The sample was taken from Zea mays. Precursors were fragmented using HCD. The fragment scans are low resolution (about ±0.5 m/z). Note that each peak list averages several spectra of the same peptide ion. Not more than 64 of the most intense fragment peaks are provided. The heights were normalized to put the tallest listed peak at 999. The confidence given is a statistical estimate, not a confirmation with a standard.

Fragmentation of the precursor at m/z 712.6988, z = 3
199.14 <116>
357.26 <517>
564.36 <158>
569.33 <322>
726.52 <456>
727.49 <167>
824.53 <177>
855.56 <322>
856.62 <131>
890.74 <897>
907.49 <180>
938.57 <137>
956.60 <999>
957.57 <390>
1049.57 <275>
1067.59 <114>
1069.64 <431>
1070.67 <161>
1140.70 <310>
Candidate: QDLPGALDDAAITESLELHK
Confidence: good
Modifications: none
Share of listed intensity explained: 90%
Residues whose order the peaks leave open: Q1-L3, P4-A10, S15-E17, L18-K20
Annotated peaks: y3^2 at 199.14, y6 at 726.52, y7 at 855.56, y8 at 956.60, y9 at 1069.64, y10 at 1140.70, y17^2 at 890.74, b3 at 357.26, b11 at 1067.59, b6-H2O at 564.36, b9-H2O at 907.49, b11-H2O at 1049.57, y6 iso1 at 727.49, y7 iso1 at 856.62, y8 iso1 at 957.57, y9 iso1 at 1070.67